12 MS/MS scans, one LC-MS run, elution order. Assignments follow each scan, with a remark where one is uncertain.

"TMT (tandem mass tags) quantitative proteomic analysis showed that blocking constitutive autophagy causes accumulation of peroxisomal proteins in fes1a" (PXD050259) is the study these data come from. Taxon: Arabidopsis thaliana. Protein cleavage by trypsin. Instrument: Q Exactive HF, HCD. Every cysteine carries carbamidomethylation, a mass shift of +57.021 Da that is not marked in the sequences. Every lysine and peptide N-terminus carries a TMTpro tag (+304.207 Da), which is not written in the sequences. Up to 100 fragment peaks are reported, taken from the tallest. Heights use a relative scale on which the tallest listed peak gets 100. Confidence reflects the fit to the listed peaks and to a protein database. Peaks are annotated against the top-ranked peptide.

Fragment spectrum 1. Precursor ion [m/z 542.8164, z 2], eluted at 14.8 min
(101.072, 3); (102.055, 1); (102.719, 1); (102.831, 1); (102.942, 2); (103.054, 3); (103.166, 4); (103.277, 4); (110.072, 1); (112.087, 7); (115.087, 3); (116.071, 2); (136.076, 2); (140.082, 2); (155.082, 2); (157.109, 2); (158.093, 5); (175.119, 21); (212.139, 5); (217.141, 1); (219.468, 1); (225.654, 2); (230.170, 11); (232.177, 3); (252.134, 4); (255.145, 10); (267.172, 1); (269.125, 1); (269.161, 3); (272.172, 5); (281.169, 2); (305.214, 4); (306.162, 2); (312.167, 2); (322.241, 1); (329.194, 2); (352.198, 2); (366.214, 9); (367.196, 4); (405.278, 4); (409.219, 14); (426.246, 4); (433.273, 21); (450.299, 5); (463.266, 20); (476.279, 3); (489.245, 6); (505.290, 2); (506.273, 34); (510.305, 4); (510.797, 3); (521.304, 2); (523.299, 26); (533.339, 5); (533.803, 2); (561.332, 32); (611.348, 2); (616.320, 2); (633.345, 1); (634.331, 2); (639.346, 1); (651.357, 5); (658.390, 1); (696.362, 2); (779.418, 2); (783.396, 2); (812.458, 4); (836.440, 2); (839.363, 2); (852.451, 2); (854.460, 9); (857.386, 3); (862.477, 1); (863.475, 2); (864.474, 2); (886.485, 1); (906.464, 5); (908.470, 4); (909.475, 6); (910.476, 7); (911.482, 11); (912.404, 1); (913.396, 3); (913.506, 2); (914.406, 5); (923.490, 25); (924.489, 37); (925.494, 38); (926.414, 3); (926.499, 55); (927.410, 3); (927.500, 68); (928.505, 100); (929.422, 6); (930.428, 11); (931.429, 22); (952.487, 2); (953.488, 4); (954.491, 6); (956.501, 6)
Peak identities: 506.273: y5-NH3+, 561.332: b2+, 523.299: y5+, 175.119: y1+, 433.273: b1+, 409.219: y4-NH3+, 255.145: y2-NH3+, 112.087: immonium R-NH3, 533.339: a2+, 651.357: y6+, 158.093: y1-NH3+, 272.172: y2+, 252.134: int PPG, 305.214: tag ion, 405.278: a1+, 426.246: y4+, 812.458: b5+, 101.072: immonium Q, 312.167: y3-NH3+, 634.331: y6-NH3+, 533.803: precursor-NH3++, 329.194: y3+, 157.109: y1-H2O+, 658.390: b3+
Candidate: QQPPGPR at M+1
ID confidence: high, 99%
Formula: C41[13C]7H79N13[15N]2O13
Backbone bonds with an ion: 6 of 6

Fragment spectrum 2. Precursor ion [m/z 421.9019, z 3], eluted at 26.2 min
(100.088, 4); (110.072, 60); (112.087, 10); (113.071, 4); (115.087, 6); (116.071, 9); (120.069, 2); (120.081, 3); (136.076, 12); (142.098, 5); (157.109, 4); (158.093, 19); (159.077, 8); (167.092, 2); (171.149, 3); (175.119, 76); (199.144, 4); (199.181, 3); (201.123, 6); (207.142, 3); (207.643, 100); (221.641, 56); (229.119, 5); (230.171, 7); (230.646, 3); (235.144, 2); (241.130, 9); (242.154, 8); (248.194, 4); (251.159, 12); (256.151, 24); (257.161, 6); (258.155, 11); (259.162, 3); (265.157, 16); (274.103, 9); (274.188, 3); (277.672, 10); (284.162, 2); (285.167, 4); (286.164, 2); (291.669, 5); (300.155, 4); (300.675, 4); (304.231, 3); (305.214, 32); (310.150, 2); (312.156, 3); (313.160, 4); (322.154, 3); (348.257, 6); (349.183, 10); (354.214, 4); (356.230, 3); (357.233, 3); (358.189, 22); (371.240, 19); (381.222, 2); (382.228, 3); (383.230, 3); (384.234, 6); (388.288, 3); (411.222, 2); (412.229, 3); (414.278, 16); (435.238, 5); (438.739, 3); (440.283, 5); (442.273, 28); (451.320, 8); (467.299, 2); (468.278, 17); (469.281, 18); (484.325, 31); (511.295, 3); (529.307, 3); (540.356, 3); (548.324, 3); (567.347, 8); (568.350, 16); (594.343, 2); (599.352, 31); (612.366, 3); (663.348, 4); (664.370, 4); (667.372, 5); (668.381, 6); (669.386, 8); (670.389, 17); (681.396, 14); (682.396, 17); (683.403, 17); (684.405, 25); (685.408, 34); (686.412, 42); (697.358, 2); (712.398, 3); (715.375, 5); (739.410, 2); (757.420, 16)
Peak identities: 175.119: y1+, 110.072: immonium H, 221.641: b1++, 305.214: tag ion, 599.352: y5-CH4SO+, 484.325: y4-CH4SO+, 442.273: b1+, 256.151: b2-H2O++, 358.189: b4++, 371.240: y3-CH4SO+, 158.093: y1-NH3+, 670.389: y6-CH4SO+, 757.420: y7-CH4SO+, 265.157: b2++, 414.278: a1+, 258.155: y2-CH4SO+, 349.183: b4-H2O++, 112.087: immonium R-NH3, 274.103: int SAD, 435.238: y3+, 715.375: b4+, 291.669: b3-H2O++, 300.675: b3++, 300.155: int ADL, 157.109: y1-H2O+, 663.348: y5+, 548.324: y4+, 322.154: y2+, 529.307: b2+, 511.295: b2-H2O+, 697.358: b4-H2O+
Candidate: HSADLLM(ox)R at M+1
ID confidence: high, 99%
Formula: C47[13C]7H92N14[15N]2O16S
Backbone bonds with an ion: 7 of 7

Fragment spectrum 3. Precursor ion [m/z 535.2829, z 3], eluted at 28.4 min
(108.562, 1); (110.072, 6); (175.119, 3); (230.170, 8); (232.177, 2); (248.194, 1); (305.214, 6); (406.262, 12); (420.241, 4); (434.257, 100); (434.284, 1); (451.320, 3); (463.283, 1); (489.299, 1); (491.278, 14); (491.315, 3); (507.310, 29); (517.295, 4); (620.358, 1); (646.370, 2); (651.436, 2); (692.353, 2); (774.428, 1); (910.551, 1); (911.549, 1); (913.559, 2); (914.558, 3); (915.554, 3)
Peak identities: 305.214: tag ion, 110.072: immonium H, 175.119: y1+, 692.353: b4+, 646.370: y6+, 774.428: y7+
Candidate: NASDHQAVMGLR at M+1
ID confidence: medium, 65%
Runners-up: N(deam)ASDHQAVMGLR (very low, 20%)
The extra dalton could be deamidation or an isotope peak.

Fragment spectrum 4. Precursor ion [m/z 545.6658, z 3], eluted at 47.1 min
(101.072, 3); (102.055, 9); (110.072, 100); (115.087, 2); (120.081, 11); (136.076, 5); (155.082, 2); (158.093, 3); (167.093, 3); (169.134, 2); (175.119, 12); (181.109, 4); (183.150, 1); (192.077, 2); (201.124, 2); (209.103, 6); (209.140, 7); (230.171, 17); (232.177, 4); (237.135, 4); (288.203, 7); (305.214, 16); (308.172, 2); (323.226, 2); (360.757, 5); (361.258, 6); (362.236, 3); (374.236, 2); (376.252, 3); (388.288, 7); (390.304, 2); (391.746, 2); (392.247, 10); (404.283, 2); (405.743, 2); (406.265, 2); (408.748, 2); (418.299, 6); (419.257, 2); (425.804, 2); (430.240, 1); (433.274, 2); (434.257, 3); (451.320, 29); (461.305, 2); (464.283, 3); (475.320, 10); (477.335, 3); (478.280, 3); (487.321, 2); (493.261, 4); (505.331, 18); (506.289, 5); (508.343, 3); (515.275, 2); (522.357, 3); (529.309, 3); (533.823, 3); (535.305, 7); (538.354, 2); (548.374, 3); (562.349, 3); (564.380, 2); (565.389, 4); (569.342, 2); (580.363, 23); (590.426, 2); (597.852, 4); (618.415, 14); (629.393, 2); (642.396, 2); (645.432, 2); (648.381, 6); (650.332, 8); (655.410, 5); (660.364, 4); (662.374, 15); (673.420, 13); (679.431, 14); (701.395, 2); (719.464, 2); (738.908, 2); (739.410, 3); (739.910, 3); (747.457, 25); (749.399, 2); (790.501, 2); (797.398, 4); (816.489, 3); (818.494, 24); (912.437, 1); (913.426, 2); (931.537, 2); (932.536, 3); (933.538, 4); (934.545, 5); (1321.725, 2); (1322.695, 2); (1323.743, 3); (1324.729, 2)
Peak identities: 110.072: immonium H, 451.320: y1+, 747.457: b4+, 818.494: b5+, 580.363: y2+, 505.331: b2+, 305.214: tag ion, 679.431: y3+, 618.415: b3+, 392.247: b1+, 102.055: immonium E, 209.140: int HV-CO, 209.103: int AH, 237.135: int HV, 181.109: int AH-CO, 478.280: b6++, 477.335: a2+, 816.489: y4+, 562.349: y2-H2O+, 408.748: y4++, 719.464: a4+, 308.172: int AHV, 790.501: a5+, 487.321: b2-H2O+
Candidate: SLIEAHVEK at M+1
ID confidence: high, 99%
Formula: C61[13C]14H126N14[15N]4O21
Backbone bonds with an ion: 8 of 8

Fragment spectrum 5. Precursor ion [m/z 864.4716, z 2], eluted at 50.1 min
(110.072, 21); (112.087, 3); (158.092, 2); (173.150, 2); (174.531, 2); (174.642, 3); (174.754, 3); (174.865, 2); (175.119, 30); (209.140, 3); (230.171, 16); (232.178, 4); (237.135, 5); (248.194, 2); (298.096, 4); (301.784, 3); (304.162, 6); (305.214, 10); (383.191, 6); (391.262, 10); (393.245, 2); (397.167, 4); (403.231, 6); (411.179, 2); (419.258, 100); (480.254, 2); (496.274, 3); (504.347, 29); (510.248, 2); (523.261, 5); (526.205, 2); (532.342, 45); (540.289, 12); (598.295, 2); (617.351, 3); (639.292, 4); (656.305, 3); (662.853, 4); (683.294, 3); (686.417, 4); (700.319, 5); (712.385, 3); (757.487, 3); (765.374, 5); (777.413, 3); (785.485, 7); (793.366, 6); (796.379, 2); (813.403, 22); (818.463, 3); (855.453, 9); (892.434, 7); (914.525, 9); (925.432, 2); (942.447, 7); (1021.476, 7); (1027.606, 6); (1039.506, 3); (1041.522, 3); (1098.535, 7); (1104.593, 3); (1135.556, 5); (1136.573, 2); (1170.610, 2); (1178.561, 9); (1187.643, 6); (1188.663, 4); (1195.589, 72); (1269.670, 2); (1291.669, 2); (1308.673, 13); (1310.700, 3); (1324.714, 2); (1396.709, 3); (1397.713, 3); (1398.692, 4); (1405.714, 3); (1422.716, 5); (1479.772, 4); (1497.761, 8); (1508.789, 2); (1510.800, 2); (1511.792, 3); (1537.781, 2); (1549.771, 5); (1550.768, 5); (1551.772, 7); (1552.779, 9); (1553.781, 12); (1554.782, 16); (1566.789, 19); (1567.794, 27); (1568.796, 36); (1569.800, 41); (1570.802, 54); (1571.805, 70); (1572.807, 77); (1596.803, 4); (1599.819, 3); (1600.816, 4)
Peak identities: 419.258: b1+, 1195.589: y10+, 532.342: b2+, 175.119: y1+, 504.347: a2+, 813.403: y6+, 110.072: immonium H, 1308.673: y11+, 540.289: y4+, 391.262: a1+, 305.214: tag ion, 1178.561: y10-NH3+, 914.525: b6+, 855.453: precursor-NH3++, 1098.535: y9+, 785.485: b5+, 942.447: y7+, 1187.643: b8+, 383.191: int PGVE, 304.162: y2+, 1027.606: b7+, 403.231: y3+, 700.319: y5+, 237.135: int HV, 523.261: y4-NH3+, 662.853: b9++, 298.096: int CH, 397.167: int CHV, 686.417: b4+, 683.294: y5-NH3+, 656.305: int PGVELC, 496.274: int PGVEL, 209.140: int HV-CO, 712.385: b10++, 112.087: immonium R-NH3, 757.487: a5+, 1041.522: y8+, 796.379: y6-NH3+, 411.179: int LCH, 1170.610: b8-NH3+, 598.295: y10++, 158.092: y1-NH3+, 526.205: int CHVE, 510.248: int LCHV
Candidate: NLPGVELCHVER at M+1
ID confidence: high, 99%
Formula: C68[13C]7H124N20[15N]2O22S
Backbone bonds with an ion: 11 of 11

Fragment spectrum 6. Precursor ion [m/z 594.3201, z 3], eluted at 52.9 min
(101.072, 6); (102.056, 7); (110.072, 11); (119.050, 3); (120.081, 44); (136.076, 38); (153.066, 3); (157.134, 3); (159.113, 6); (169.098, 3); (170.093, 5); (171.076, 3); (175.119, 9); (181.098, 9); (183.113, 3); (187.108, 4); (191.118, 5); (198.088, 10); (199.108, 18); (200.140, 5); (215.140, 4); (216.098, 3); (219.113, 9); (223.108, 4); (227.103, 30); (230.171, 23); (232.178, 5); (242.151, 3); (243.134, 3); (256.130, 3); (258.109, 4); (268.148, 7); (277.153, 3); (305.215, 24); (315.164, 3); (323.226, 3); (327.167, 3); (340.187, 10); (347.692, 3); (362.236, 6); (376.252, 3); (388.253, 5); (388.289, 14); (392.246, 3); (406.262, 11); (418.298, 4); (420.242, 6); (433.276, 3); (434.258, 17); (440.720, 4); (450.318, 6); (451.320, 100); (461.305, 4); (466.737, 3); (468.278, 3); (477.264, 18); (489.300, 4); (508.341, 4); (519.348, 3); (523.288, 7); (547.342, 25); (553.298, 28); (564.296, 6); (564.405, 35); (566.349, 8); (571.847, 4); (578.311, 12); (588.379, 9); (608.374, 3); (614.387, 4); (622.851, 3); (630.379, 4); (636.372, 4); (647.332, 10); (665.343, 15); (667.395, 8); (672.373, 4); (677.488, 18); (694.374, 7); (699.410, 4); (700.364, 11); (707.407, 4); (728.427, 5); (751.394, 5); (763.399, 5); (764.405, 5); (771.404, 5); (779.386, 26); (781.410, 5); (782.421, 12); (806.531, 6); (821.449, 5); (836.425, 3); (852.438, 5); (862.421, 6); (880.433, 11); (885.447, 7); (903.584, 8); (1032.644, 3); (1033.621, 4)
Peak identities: 451.320: y1+, 120.081: immonium F, 553.298: b2+, 305.215: tag ion, 782.421: y4+, 700.364: b3+, 406.262: b1+, 566.349: y2+, 667.395: y3+, 885.447: b5+, 771.404: b4+, 764.405: y4-H2O+, 821.449: b5-CH4SO+, 672.373: a3+, 489.300: b2-CH4SO+, 636.372: b3-CH4SO+, 707.407: b4-CH4SO+
Candidate: TM(ox)FANIDTDK at M+1
ID confidence: high, 99%
Formula: C65[13C]14H128N14[15N]4O25S
Backbone bonds with an ion: 9 of 9

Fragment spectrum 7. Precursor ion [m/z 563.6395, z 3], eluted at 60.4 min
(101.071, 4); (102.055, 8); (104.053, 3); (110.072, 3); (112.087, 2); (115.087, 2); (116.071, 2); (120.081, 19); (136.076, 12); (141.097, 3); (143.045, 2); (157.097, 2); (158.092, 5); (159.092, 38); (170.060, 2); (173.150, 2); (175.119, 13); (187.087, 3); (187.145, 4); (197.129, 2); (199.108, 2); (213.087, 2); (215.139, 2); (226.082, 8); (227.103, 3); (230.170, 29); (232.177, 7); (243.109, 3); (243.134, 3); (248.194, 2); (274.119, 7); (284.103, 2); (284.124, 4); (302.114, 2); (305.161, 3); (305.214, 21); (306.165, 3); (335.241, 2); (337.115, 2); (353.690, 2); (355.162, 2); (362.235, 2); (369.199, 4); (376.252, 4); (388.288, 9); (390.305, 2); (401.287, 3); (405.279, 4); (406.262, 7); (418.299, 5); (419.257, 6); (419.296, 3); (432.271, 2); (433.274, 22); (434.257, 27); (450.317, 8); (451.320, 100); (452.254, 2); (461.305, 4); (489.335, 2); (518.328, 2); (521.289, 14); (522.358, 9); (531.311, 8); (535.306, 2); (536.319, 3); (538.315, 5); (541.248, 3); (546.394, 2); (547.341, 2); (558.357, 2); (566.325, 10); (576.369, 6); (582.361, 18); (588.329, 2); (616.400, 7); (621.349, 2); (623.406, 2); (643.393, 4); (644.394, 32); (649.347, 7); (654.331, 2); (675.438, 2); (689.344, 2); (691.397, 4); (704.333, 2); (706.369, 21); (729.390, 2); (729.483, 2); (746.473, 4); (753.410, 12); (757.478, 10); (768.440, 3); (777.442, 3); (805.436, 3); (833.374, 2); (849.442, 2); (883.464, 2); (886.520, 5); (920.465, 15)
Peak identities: 451.320: y1+, 159.092: immonium W, 706.369: b4+, 305.214: tag ion, 582.361: y2+, 920.465: b6+, 521.289: b2+, 649.347: b3+, 406.262: b1+, 101.071: immonium Q, 104.053: immonium M, 768.440: y3+, 777.442: a5+, 805.436: b5+, 689.344: b4-NH3+, 883.464: y4+, 621.349: a3+
Candidate: TDQGVDWMK at M+1
ID confidence: high, 99%
Formula: C62[13C]14H120N14[15N]4O22S
Backbone bonds with an ion: 8 of 8

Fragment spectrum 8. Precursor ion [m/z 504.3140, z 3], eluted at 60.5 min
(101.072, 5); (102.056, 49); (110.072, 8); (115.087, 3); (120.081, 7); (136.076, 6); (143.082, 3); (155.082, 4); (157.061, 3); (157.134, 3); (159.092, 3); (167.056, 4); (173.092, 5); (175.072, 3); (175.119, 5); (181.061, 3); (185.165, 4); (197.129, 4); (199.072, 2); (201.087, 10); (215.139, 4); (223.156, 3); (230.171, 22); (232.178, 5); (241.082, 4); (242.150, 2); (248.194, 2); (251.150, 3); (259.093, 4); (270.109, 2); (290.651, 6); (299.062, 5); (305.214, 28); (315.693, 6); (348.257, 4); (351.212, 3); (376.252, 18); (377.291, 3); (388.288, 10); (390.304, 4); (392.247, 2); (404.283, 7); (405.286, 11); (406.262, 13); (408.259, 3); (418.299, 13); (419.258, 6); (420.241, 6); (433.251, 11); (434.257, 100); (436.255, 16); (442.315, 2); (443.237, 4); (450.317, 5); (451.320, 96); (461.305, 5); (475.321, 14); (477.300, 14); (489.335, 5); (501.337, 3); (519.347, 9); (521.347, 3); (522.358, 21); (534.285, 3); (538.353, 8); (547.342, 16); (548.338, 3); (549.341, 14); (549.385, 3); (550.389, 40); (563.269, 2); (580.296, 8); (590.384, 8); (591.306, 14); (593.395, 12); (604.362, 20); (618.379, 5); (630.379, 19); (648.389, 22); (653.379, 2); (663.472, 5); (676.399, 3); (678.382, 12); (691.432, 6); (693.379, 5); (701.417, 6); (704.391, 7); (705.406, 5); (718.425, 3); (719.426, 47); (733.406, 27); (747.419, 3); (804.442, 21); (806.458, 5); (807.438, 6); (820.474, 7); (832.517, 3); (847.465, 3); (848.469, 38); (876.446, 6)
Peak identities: 451.320: y1+, 102.056: immonium E, 305.214: tag ion, 733.406: b4+, 522.358: y2+, 804.442: b5+, 604.362: b3+, 376.252: b1+, 475.321: b2+, 593.395: y3+, 705.406: a4+, 348.257: a1+
Candidate: AVEEALAAK at M+1
ID confidence: high, 98%
Formula: C55[13C]14H118N12[15N]4O20
Backbone bonds with an ion: 8 of 8
Apparently also in the isolation window: ELTAEIVK [z=3] - 547.342: b2+, 550.389: y2+, 648.389: b3+, 663.472: y3+, 719.426: b4+, 848.469: b5+

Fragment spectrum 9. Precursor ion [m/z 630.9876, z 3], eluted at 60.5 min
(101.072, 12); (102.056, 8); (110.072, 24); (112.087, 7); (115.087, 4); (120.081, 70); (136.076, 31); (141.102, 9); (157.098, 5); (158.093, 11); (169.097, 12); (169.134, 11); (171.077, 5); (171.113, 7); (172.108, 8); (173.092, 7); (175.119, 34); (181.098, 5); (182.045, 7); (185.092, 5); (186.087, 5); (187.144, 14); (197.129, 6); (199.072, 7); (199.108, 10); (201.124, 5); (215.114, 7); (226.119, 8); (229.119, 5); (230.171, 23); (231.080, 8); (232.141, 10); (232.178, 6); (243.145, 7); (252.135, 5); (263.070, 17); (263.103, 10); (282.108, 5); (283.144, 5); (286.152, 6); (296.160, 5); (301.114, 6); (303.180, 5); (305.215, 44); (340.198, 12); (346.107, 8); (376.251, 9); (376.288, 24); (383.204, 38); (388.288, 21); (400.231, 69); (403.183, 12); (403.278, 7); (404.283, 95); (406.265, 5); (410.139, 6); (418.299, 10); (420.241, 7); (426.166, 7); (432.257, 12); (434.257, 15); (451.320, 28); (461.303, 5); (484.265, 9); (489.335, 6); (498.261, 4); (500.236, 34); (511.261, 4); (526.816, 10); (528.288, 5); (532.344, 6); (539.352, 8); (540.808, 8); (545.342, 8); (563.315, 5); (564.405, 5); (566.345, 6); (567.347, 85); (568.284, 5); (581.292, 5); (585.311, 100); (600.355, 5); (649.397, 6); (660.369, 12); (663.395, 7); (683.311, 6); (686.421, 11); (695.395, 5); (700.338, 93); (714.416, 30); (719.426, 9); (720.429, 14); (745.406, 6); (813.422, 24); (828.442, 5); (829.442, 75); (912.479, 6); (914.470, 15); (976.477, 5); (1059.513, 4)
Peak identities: 585.311: y6+, 404.283: b1+, 700.338: y7+, 567.347: b2+, 829.442: b4+, 120.081: immonium F, 400.231: y4+, 305.215: tag ion, 383.204: y4-NH3+, 175.119: y1+, 136.076: immonium Y, 714.416: b3+, 813.422: y8+, 376.288: a1+, 263.070: int DM(ox), 914.470: y9+, 169.097: int PA, 101.072: immonium Q, 158.093: y1-NH3+, 686.421: a3+, 232.141: y2+, 263.103: int FD, 141.102: int PA-CO, 539.352: a2+, 226.119: int QP, 112.087: immonium R-NH3, 215.114: y2-NH3+, 426.166: int YFD, 683.311: y7-NH3+, 912.479: b5-CH4SO+, 301.114: int DGQ, 410.139: int FDM(ox), 286.152: y3-NH3+, 976.477: b5+, 201.124: int ID-CO, 303.180: y3+, 568.284: y6-NH3+, 229.119: int ID, 186.087: int GQ, 528.288: y5+, 511.261: y5-NH3+, 1059.513: b6-H2O+
Candidate: VYFDM(ox)TIDGQPAGR at M+1
ID confidence: high, 99%
Formula: C77[13C]7H129N19[15N]2O26S
Backbone bonds with an ion: 13 of 13
Protein match: Peptidyl-prolyl cis-trans isomerase CYP18-3 (CYP18-3, P34790)
Taxon: Arabidopsis thaliana

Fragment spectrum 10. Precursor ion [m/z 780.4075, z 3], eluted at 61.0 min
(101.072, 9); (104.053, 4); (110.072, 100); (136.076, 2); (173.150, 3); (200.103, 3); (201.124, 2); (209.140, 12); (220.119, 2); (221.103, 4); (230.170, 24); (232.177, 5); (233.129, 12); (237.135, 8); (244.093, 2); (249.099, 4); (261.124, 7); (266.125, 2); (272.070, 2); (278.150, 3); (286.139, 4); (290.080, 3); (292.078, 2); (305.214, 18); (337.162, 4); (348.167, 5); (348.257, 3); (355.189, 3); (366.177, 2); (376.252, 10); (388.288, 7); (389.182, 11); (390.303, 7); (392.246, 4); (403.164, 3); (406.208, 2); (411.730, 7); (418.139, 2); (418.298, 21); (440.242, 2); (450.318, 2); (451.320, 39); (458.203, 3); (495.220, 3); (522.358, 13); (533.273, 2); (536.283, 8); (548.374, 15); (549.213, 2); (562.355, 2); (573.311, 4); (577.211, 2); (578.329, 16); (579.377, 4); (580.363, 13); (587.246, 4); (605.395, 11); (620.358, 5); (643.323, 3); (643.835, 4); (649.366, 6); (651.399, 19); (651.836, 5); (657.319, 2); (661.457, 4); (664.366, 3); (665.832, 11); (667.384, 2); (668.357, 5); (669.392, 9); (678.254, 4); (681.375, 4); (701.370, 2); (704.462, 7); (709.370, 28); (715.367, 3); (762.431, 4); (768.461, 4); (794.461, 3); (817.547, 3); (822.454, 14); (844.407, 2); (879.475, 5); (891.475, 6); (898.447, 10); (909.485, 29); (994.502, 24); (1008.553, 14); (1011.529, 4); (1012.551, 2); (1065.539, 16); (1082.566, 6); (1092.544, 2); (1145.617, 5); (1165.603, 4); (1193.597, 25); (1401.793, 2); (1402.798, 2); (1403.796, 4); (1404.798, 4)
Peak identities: 110.072: immonium H, 451.320: y1+, 909.485: y5+, 709.370: b3+, 1193.597: b8+, 994.502: b6+, 418.298: b1+, 651.399: y3+, 305.214: tag ion, 578.329: b2+, 1065.539: b7+, 822.454: b4+, 1008.553: y6+, 580.363: y2+, 209.140: int HV-CO, 665.832: b9++, 101.072: immonium Q, 237.135: int HV, 390.303: a1+, 891.475: y5-H2O+, 348.167: int HVE-H2O, 879.475: b5+, 1145.617: y7+, 1165.603: a8+, 573.311: y7++, 104.053: immonium M, 286.139: int LGD, 762.431: y4-H2O+, 681.375: a3+, 337.162: int AQH, 715.367: b10++, 794.461: a4+, 495.220: int HVEE, 200.103: int AQ, 657.319: b9-NH3++, 292.078: int CM, 844.407: b12++, 266.125: int QH, 562.355: y2-H2O+, 244.093: int GDA, 366.177: int HVE
Candidate: ICMLGDAQHVEEAEK at M+1
ID confidence: high, 99%
Formula: C87[13C]14H166N22[15N]4O32S2
Backbone bonds with an ion: 13 of 14

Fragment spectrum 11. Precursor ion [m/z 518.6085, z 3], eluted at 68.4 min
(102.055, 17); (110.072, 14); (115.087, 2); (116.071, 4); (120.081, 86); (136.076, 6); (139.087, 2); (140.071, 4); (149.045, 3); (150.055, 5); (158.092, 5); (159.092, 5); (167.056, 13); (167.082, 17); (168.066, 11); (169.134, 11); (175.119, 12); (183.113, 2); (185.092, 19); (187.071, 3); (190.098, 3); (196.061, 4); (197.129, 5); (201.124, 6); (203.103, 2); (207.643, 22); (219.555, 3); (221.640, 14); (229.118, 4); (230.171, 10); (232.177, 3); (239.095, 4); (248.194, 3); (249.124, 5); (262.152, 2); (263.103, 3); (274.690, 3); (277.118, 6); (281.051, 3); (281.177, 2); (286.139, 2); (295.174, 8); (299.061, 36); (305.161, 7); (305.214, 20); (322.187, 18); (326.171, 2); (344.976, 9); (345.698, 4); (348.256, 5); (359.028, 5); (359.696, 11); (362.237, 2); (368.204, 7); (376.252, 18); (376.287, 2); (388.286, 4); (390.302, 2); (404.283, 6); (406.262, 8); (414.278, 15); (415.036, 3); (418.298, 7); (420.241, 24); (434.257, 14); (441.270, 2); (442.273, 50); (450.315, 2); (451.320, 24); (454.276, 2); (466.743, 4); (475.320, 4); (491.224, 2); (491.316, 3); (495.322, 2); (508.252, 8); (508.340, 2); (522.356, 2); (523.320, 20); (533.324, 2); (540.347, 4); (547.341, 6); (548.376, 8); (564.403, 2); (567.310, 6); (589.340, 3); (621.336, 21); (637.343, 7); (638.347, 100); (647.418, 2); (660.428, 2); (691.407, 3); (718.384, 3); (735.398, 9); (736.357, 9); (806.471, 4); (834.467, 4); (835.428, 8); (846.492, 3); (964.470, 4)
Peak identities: 120.081: immonium F, 442.273: b1+, 621.336: y5+, 305.214: tag ion, 322.187: y2+, 102.055: immonium E, 414.278: a1+, 110.072: immonium H, 221.640: b1++, 175.119: y1+, 359.696: b3++, 736.357: y6+, 508.252: y4+, 295.174: b2++, 835.428: y7+, 305.161: y2-NH3+, 158.092: y1-NH3+, 466.743: b5++, 964.470: y8+, 718.384: b3+, 589.340: b2+, 491.224: y4-NH3+, 286.139: int DLG
Candidate: HFEVDLGEFR at M+1
ID confidence: high, 99%
Formula: C65[13C]7H106N16[15N]2O20
Backbone bonds with an ion: 8 of 9
Protein match: Delta(24)-sterol reductase (DIM, Q39085)
Taxon: Arabidopsis thaliana

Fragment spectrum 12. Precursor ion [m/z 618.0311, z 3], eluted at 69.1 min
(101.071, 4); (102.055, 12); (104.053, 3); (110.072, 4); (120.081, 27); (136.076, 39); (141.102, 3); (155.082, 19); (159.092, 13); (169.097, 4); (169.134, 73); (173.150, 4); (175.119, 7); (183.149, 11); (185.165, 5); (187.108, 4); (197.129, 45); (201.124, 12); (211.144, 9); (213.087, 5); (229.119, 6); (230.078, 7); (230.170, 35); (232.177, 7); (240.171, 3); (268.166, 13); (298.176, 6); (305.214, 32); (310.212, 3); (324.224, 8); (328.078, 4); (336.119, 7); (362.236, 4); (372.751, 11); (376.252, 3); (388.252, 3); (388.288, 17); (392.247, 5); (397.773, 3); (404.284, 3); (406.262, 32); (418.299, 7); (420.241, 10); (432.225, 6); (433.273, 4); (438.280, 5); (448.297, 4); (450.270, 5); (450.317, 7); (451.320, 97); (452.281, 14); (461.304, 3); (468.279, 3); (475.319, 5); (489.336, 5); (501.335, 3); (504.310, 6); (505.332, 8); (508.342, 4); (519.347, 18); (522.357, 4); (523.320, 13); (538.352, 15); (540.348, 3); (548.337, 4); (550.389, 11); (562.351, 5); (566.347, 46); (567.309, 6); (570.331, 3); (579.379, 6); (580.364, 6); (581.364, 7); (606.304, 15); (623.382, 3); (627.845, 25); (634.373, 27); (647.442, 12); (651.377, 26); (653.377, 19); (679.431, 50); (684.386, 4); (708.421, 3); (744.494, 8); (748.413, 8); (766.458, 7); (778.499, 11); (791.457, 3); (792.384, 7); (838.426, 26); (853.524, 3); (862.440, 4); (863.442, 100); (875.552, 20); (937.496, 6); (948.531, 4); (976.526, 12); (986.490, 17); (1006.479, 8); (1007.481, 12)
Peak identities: 863.442: b5+, 451.320: y1+, 679.431: y3+, 566.347: y2+, 406.262: b1+, 305.214: tag ion, 634.373: b3+, 875.552: y5+, 519.347: b2+, 976.526: b6+, 778.499: y4+, 748.413: b4+, 438.280: y5++, 548.337: y2-H2O+, 948.531: a6+, 501.335: b2-H2O+, 310.212: int IPV
Candidate: TIDNDIPVIDK at M+1
ID confidence: high, 99%
Formula: C70[13C]14H141N15[15N]4O26
Backbone bonds with an ion: 10 of 10